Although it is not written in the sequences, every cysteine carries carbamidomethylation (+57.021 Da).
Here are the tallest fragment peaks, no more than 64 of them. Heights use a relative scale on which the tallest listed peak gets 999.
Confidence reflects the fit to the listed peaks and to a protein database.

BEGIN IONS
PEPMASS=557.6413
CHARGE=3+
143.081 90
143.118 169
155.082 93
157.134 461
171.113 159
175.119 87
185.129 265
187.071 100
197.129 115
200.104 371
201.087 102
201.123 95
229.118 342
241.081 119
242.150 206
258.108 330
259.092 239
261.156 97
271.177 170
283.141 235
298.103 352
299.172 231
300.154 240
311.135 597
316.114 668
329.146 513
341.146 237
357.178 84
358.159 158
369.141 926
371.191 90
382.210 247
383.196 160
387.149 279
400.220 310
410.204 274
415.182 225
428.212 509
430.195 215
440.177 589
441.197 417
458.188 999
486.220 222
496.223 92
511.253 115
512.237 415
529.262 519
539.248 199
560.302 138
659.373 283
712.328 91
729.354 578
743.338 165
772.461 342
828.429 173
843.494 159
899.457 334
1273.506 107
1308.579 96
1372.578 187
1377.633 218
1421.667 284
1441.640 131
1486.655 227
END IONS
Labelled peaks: y2 at 261.16; y5 at 560.30; y6 at 659.37; y7 at 772.46; y8 at 843.49; b6 at 729.35; b7 at 828.43; b8 at 899.46; b6-NH3 at 712.33
Proposed peptides:
#1 ERESLNVAIVDAINK, probability 90%
Formula: C71H123N21O25
Precursor error: +1.3 ppm
Intensity explained: 13%
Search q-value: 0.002
Stretches of unproven order: E1-N6, D11-I13, N14-K15

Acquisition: Species listed for the study: Spodoptera frugiperda and Trichoplusia ni. Sample details: strain: High Five; material: cells; extract: tryptic peptides, high pH reversed-phase prefractionated; method: MaxQuant Andromeda peak list, HCD FTMS. The digestion used trypsin. The peak lists were processed by MaxQuant, which moves fragments of known charge to their 1+ m/z.